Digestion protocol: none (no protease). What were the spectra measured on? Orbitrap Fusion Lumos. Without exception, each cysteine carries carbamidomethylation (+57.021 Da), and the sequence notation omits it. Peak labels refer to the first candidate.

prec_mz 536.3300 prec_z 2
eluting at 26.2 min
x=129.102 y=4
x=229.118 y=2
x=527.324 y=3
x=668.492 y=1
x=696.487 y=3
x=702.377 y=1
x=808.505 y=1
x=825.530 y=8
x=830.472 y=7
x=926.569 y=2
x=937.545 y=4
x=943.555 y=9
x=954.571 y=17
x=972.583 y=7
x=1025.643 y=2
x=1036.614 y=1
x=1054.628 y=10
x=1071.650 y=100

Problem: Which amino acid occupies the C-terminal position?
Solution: V = valine.

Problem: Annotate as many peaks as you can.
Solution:
229.118	y2-H2O
527.324	p-H2O²⁺
668.492	a6
696.487	b6
702.377	y6
808.505	b7-NH3
825.530	b7
830.472	y7
937.545	b8-NH3
943.555	y8
954.571	b8
1071.650	p

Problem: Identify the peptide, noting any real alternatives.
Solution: {"KLKRAVEEV": 0.99}

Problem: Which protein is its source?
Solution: KH domain-containing RNA-binding protein QKI (QKI, Q96PU8, Homo sapiens), residues 167 to 175.

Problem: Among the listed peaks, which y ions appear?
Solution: y6, y7 and y8.

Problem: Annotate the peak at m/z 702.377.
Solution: mz=702.377; ion=y6; description=the last 6 residues (RAVEEV), charge 1+